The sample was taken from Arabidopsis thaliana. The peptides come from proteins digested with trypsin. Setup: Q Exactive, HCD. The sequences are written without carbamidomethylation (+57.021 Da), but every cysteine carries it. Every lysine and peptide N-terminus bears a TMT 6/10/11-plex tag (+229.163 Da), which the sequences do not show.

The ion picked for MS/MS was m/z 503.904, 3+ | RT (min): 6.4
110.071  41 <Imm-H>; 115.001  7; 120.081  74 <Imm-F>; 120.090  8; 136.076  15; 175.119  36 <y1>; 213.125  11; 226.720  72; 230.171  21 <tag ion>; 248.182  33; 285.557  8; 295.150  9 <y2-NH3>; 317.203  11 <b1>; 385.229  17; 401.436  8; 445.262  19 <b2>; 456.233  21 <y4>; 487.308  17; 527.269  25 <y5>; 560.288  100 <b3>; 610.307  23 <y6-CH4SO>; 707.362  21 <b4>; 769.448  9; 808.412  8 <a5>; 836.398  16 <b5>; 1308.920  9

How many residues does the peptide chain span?
Number of residues: 11.

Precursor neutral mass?
1508.690 Da = 3 × (m/z − 1.00728).

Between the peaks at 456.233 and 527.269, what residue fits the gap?
Gap: 71.036 | Match: alanine (A) | Residue mass: 71.037

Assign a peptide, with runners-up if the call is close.
SQDFEM[+15.9949]AGSHR
Certainty: 90%

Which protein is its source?
Chaperone protein ClpC2, chloroplastic (CLPC2, Q9SXJ7), residues 548 to 558; it is shared, with other genes numbering 3.

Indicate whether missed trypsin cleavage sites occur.
Zero missed sites.